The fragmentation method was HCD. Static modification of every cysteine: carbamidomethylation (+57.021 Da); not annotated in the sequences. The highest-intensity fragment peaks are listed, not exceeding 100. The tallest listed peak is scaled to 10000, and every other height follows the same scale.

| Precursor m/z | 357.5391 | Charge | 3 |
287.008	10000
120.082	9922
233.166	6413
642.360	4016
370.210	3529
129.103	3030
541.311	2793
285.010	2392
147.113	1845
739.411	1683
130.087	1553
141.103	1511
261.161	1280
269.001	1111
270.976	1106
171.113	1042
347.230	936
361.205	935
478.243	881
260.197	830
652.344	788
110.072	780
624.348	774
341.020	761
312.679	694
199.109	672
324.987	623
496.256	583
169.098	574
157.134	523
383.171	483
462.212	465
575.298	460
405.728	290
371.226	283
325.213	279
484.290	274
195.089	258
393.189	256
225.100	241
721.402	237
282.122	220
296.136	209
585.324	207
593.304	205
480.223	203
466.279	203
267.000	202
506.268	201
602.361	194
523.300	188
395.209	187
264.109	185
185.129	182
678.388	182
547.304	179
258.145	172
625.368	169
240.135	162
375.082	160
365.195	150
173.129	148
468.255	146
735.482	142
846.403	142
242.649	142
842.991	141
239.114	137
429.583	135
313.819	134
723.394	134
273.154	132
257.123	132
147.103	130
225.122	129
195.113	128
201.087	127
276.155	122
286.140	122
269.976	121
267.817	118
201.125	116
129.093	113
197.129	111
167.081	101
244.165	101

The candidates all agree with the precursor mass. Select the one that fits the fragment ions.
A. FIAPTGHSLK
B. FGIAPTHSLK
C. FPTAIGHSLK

Choice A, FIAPTGHSLK. Per candidate, the matched b and y ions number 11 for A, 6 for B and 6 for C.

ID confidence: 99%
Peaks accounted for: imm. H (110.07); imm. F (120.08); y1-H2O (129.10); y1-NH3 (130.09); internal-AP-CO (141.10); y1 (147.11); internal-IA-CO (157.13); internal-AP (169.10); internal-PT-CO (171.11); internal-SL-CO (173.13); internal-IA (185.13); internal-GH (195.09); internal-PT (199.11); internal-SL (201.13); internal-HS (225.10); a2 (233.17); y4 2+ (242.65); y2 (260.20); b2 (261.16); internal-GHS-H2O (264.11); internal-GHS (282.12); internal-TGH (296.14); y6-H2O 2+ (312.68); y3 (347.23); y7-H2O 2+ (361.21); y7 2+ (370.21); internal-TGHS (383.17); internal-PTGH (393.19); y8 2+ (405.73); y4-H2O (466.28); internal-PTGHS (480.22); y4 (484.29); y5-H2O (523.30); y5 (541.31); internal-PTGHSL (593.30); y6-H2O (624.35); y6 (642.36); y7-H2O (721.40); y7 (739.41)